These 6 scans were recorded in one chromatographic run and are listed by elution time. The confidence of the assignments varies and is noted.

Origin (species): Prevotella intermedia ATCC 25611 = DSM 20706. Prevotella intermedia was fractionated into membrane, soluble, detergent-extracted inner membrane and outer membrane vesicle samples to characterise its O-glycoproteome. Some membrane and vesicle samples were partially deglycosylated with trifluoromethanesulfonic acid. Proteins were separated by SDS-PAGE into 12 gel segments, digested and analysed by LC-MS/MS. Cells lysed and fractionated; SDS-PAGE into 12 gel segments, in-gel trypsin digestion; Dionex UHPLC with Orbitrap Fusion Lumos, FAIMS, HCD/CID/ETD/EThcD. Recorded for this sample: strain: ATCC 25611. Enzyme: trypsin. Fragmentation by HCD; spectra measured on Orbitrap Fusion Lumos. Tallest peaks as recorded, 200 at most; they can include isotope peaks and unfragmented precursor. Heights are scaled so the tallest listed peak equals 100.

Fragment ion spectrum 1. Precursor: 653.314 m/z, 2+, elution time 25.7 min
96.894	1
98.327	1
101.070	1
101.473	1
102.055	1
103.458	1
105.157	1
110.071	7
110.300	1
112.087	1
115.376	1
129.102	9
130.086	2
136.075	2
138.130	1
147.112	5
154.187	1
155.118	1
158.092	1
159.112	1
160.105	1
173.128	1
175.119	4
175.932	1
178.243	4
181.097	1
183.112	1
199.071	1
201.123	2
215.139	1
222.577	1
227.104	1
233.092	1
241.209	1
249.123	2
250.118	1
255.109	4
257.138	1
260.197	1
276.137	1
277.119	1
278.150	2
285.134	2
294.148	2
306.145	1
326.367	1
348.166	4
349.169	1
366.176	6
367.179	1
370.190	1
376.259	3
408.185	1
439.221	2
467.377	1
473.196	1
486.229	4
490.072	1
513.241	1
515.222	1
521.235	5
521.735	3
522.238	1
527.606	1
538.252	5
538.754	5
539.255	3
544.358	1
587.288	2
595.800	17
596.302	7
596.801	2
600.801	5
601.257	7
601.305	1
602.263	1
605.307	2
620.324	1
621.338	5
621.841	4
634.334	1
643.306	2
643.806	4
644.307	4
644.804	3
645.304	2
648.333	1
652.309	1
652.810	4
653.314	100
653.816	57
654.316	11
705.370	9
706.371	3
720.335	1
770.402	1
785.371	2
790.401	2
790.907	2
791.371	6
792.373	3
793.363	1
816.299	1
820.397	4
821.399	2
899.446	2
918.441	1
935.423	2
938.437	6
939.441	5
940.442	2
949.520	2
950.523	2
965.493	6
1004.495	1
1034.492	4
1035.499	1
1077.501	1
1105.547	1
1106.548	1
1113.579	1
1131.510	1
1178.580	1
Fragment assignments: 175.119 -> y1+ +R; 634.334 -> y5+; 705.370 -> y6+ +A; 820.397 -> y7+ +D; 935.423 -> y8+ +D; 1034.492 -> y9+ +V; 595.800 -> y10++ +R; 486.229 -> b4+; 601.257 -> b5+ +D; 785.371 -> b7+ +AL; 1131.510 -> b10+ +C(pam)AT; 158.092 -> y1-NH3+; 587.288 -> y10-NH3++; 255.109 -> b2-NH3+; 644.307 -> precursor-H2O++; 653.314 -> precursor++; 112.087 -> imm. R-NH3; 596.302 -> y10++ isotope; 596.801 -> y10++ 2nd isotope; 602.263 -> b5+ isotope; 644.804 -> precursor-H2O++ isotope; 645.304 -> precursor-H2O++ 2nd isotope; 653.816 -> precursor++ isotope; 654.316 -> precursor++ 2nd isotope; 706.371 -> y6+ isotope; 821.399 -> y7+ isotope; 1035.499 -> y9+ isotope
Best hit: DRVDDALC(pam)ATR [favoured]

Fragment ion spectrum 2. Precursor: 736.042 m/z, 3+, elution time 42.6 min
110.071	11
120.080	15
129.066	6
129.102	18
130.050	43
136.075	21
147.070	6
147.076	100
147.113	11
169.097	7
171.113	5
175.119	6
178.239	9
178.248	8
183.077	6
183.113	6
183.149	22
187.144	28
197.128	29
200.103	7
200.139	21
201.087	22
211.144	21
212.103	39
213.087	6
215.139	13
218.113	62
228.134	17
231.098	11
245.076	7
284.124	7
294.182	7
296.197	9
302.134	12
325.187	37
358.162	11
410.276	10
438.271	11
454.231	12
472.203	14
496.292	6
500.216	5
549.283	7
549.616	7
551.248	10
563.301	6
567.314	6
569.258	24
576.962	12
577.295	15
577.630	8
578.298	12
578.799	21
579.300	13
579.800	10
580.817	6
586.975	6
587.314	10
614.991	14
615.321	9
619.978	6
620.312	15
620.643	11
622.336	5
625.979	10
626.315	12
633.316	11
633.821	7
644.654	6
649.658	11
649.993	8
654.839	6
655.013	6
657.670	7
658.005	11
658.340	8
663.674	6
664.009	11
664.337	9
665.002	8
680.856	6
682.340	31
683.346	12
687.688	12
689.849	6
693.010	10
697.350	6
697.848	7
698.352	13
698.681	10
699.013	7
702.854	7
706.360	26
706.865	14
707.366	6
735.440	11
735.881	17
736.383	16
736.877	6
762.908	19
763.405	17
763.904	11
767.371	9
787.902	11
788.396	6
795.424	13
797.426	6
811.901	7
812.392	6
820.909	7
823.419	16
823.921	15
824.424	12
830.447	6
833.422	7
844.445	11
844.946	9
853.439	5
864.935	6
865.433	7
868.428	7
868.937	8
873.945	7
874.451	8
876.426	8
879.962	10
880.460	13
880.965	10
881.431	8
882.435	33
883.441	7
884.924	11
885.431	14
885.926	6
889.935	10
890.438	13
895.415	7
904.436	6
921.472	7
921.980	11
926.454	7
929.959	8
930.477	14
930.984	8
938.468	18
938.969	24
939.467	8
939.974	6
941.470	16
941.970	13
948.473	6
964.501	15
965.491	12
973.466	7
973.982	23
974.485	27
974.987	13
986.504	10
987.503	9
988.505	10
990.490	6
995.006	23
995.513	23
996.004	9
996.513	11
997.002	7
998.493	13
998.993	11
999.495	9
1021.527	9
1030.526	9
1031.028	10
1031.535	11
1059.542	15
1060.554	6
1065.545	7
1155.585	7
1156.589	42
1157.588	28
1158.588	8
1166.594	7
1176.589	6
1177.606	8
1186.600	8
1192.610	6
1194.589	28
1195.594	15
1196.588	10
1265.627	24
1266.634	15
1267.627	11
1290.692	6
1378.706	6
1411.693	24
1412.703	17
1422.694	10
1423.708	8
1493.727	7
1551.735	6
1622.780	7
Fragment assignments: 147.076 -> y1+ +Q; 218.113 -> y2+ +A; 1411.693 -> y12+; 884.924 -> y15++ +EDL; 941.470 -> y16++ +L; 998.493 -> y17++ +N; 698.352 -> y18+++ +P; 211.144 -> b2+ +LP; 325.187 -> b3+ +N; 438.271 -> b4+ +L; 567.314 -> b5+ +E; 682.340 -> b6+ +D; 795.424 -> b7+ +L; 1021.527 -> b9+ +PE; 762.908 -> b13++; 844.445 -> b14++ +Y; 879.962 -> b15++ +A; 930.477 -> b16++ +T; 995.006 -> b17++ +E; 1030.526 -> b18++ +A; 129.066 -> y1-H2O+; 130.050 -> y1-NH3+; 200.103 -> y2-H2O+; 201.087 -> y2-NH3+; 697.350 -> y12-H2O++; 1622.780 -> y14-NH3+; 811.901 -> y14-NH3++; 921.472 -> b16-H2O++; 921.980 -> b16-NH3++; 183.149 -> a2+; 410.276 -> a4+; 284.124 -> internal-ATE-H2O; 302.134 -> internal-ATE; 358.162 -> internal-LED; 454.231 -> internal-PNLE; 472.203 -> internal-NLED; 569.258 -> internal-PNLED; 110.071 -> imm. H; 136.075 -> imm. Y; 683.346 -> b6+ isotope; 697.848 -> y12-H2O++ isotope; 698.681 -> y18+++ isotope; 699.013 -> y18+++ 2nd isotope; 763.405 -> b13++ isotope; 763.904 -> b13++ 2nd isotope; 844.946 -> b14++ isotope; 880.460 -> b15++ isotope; 880.965 -> b15++ 2nd isotope; 885.431 -> y15++ isotope; 885.926 -> y15++ 2nd isotope; 930.984 -> b16++ isotope; 941.970 -> y16++ isotope; 995.513 -> b17++ isotope; 998.993 -> y17++ isotope; 999.495 -> y17++ 2nd isotope; 1031.028 -> b18++ isotope; 1031.535 -> b18++ 2nd isotope; 1412.703 -> y12+ isotope
Best hit: LPNLEDLPEIRPHYATEAQ [secure]
Share of listed intensity explained: 38%
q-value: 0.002

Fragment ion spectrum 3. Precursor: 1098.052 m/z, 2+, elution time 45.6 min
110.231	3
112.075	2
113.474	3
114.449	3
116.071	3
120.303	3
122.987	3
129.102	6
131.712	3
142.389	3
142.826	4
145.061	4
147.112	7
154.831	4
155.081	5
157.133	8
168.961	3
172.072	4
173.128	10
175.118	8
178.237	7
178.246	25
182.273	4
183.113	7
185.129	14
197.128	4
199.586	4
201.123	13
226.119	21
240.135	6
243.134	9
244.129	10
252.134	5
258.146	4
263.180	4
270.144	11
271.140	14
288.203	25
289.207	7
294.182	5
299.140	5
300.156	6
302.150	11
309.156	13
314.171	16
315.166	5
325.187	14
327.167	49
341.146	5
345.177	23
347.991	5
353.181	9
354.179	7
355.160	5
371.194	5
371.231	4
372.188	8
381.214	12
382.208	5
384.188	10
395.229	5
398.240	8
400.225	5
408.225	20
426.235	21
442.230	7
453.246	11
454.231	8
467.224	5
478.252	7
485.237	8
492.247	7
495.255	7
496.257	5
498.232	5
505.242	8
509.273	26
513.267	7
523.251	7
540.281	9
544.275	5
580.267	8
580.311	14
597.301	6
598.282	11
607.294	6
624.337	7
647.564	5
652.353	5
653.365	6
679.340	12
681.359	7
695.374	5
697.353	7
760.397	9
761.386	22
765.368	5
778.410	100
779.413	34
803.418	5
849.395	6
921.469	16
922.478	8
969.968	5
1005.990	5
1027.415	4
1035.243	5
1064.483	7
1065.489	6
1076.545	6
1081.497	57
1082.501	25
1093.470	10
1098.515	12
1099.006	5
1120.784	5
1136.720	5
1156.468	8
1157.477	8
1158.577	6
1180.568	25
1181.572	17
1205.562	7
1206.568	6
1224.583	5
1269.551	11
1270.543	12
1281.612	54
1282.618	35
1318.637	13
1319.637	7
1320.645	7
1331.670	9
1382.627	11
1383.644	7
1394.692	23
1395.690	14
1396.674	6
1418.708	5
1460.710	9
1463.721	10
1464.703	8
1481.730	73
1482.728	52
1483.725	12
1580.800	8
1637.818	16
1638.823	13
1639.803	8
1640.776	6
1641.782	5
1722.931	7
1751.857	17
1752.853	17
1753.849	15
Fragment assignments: 147.112 -> y1+ +K; 294.182 -> y2+ +F; 395.229 -> y3+ +T; 509.273 -> y4+ +N; 580.311 -> y5+ +A; 681.359 -> y6+ +T; 778.410 -> y7+ +P; 921.469 -> y8+ +E(me); 1081.497 -> y9+ +C(cam); 1180.568 -> y10+ +V; 1281.612 -> y11+ +T; 1394.692 -> y12+ +L; 1481.730 -> y13+ +S; 1580.800 -> y14+ +V; 1637.818 -> y15+ +G; 1751.857 -> y16+ +N; 145.061 -> b2+ +GS; 244.129 -> b3+ +V; 345.177 -> b4+ +T; 129.102 -> y1-H2O+; 492.247 -> y4-NH3+; 760.397 -> y7-H2O+; 761.386 -> y7-NH3+; 1463.721 -> y13-H2O+; 1464.703 -> y13-NH3+; 226.119 -> b3-H2O+; 327.167 -> b4-H2O+; 426.235 -> b5-H2O+; 540.281 -> b6-H2O+; 597.301 -> b7-H2O+; 598.282 -> b7-NH3+; 697.353 -> b8-NH3+; 172.072 -> internal-NG; 173.128 -> internal-VT-CO; 183.113 -> internal-VT-H2O; 201.123 -> internal-VT; 252.134 -> internal-PTA-H2O; 270.144 -> internal-PTA; 271.140 -> internal-VNG; 315.166 -> internal-TVN; 372.188 -> internal-TVNG; 384.188 -> internal-PTAN; 485.237 -> internal-PTANT; 779.413 -> y7+ isotope; 922.478 -> y8+ isotope; 1082.501 -> y9+ isotope; 1181.572 -> y10+ isotope; 1282.618 -> y11+ isotope; 1395.690 -> y12+ isotope; 1482.728 -> y13+ isotope; 1483.725 -> y13+ 2nd isotope; 1638.823 -> y15+ isotope; 1752.853 -> y16+ isotope; 1753.849 -> y16+ 2nd isotope
Best hit: GSVTVNGVSLTVC(cam)E(me)PTANTFK [probable]
Share of listed intensity explained: 58%
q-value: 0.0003

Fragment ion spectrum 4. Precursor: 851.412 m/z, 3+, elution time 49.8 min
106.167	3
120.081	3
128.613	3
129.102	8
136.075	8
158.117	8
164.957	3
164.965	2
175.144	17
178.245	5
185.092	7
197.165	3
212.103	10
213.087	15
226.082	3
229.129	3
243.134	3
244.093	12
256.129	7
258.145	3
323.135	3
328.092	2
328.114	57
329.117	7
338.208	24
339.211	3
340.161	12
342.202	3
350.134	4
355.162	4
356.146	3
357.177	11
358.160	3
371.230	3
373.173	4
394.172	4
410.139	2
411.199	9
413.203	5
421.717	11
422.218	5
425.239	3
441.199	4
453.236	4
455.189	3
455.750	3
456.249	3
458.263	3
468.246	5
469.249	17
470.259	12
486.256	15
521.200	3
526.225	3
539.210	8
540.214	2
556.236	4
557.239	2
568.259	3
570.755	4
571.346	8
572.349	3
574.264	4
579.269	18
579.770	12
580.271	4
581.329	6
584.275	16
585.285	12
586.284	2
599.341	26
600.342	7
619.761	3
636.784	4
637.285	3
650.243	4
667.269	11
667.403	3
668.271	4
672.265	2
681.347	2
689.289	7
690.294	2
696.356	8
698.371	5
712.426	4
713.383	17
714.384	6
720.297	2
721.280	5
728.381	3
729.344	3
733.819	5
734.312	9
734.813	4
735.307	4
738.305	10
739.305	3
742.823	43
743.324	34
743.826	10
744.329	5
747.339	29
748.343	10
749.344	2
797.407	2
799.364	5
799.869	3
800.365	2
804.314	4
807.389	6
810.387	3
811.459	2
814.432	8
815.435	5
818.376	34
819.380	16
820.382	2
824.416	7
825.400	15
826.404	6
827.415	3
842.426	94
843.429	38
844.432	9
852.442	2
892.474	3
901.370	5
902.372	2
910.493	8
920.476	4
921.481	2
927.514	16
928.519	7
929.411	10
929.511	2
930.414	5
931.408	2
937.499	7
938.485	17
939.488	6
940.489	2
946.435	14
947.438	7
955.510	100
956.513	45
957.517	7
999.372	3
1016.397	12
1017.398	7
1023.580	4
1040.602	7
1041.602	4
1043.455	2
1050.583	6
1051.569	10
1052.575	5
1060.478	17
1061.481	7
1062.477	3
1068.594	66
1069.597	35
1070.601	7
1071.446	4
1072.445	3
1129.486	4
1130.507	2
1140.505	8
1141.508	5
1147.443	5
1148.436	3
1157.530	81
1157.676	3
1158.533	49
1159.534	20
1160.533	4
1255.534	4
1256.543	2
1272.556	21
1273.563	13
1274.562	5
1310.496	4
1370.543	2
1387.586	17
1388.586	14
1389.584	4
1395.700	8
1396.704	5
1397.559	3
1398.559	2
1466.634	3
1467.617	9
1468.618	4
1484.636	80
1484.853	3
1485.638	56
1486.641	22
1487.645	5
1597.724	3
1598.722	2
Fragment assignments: nothing assigned
Best hit: no confident match

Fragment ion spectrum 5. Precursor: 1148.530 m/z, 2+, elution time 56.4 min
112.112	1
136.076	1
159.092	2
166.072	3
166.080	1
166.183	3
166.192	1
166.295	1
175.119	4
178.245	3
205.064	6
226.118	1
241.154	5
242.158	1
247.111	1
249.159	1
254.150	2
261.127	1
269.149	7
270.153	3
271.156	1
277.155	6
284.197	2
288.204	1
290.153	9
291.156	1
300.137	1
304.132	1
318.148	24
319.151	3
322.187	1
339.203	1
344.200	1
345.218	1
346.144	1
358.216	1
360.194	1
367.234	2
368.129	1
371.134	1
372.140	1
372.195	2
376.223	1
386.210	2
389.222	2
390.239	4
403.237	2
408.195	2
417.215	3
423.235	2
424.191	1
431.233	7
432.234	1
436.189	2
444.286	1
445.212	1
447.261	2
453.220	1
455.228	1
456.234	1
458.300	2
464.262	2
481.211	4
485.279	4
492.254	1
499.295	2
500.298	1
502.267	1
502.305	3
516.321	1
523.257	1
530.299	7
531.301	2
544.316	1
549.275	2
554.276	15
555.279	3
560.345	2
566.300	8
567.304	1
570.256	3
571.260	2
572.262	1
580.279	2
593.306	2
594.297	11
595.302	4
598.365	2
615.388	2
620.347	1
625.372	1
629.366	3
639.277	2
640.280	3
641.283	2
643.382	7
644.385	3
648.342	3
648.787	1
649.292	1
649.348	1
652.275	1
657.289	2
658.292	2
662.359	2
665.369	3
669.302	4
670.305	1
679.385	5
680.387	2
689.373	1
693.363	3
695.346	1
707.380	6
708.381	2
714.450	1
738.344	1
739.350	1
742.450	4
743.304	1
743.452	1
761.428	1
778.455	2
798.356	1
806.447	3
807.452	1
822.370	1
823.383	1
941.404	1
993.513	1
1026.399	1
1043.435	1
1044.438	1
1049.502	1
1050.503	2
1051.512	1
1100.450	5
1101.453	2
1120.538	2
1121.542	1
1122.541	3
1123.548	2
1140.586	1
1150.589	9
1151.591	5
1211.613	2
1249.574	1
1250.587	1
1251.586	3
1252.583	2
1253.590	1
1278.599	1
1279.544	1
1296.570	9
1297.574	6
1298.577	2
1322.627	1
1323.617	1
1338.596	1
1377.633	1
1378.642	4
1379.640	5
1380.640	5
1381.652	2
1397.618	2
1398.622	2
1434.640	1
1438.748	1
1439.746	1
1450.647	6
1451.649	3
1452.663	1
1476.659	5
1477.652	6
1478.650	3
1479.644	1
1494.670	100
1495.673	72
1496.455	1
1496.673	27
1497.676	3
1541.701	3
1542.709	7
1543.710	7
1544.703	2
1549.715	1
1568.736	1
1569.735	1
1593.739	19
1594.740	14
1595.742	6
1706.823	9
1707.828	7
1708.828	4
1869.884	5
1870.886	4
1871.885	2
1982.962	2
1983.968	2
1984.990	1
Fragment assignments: 175.119 -> y1+ +R; 322.187 -> y2+ +F; 464.262 -> y4+ +AA; 593.306 -> y5+ +E; 822.370 -> y7+ +ND; 1049.502 -> y9+ +NI; 1120.538 -> y10+ +A; 1249.574 -> y11+ +E; 1377.633 -> y13+ +GA; 269.149 -> b2+ +(+26)-EL; 455.228 -> b3+ +W; 570.256 -> b4+ +D; 657.289 -> b5+ +S; 639.277 -> b5-H2O+; 738.344 -> b6-H2O+; 241.154 -> a2+; 136.076 -> imm. Y; 159.092 -> imm. W; 242.158 -> a2+ isotope; 270.153 -> b2+ isotope; 271.156 -> b2+ 2nd isotope; 1121.542 -> y10+ isotope; 1250.587 -> y11+ isotope
Best hit: (+26)-ELWDSVYGAEANINDEAAFR [uncertain]

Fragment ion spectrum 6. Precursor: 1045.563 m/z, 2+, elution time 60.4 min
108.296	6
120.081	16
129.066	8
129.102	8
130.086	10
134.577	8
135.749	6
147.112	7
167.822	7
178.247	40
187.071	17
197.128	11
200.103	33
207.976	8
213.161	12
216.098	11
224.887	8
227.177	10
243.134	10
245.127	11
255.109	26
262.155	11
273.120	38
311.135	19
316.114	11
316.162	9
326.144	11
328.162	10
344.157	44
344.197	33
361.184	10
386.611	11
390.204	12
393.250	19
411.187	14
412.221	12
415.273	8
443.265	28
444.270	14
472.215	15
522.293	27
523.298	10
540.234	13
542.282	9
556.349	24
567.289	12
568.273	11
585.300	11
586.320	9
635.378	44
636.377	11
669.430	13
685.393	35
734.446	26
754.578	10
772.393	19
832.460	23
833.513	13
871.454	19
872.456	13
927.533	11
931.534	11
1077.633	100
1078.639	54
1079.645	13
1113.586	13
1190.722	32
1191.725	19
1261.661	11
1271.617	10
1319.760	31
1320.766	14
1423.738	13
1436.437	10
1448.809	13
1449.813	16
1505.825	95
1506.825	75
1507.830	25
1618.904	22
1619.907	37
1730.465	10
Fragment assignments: 147.112 -> y1+ +K; 393.250 -> y3+ +FV; 522.293 -> y4+ +E; 635.378 -> y5+ +I; 734.446 -> y6+ +V; 833.513 -> y7+ +V; 1077.633 -> y9+ +PF; 1190.722 -> y10+ +L; 1319.760 -> y11+ +E; 1448.809 -> y12+ +E; 1505.825 -> y13+ +G; 1618.904 -> y14+ +L; 273.120 -> b3+ +GSQ; 344.157 -> b4+ +A; 472.215 -> b5+ +Q; 585.300 -> b6+ +L; 129.102 -> y1-H2O+; 130.086 -> y1-NH3+; 255.109 -> b3-H2O+; 326.144 -> b4-H2O+; 567.289 -> b6-H2O+; 568.273 -> b6-NH3+; 245.127 -> a3+; 316.162 -> a4+; 187.071 -> internal-GE; 200.103 -> internal-QA; 213.161 -> internal-VI; 216.098 -> internal-SQ; 243.134 -> internal-EL; 316.114 -> internal-GEE; 328.162 -> internal-QAQ; 344.197 -> internal-PFV; 390.204 -> internal-IEF; 443.265 -> internal-PFVV; 556.349 -> internal-PFVVI; 685.393 -> internal-PFVVIE; 120.081 -> imm. F; 444.270 -> internal-PFVV isotope; 523.298 -> y4+ isotope; 636.377 -> y5+ isotope; 1078.639 -> y9+ isotope; 1079.645 -> y9+ 2nd isotope; 1191.725 -> y10+ isotope; 1320.766 -> y11+ isotope; 1449.813 -> y12+ isotope; 1506.825 -> y13+ isotope; 1507.830 -> y13+ 2nd isotope; 1619.907 -> y14+ isotope
Best hit: GSQAQLGEELPFVVIEFVK [secure]
Share of listed intensity explained: 74%
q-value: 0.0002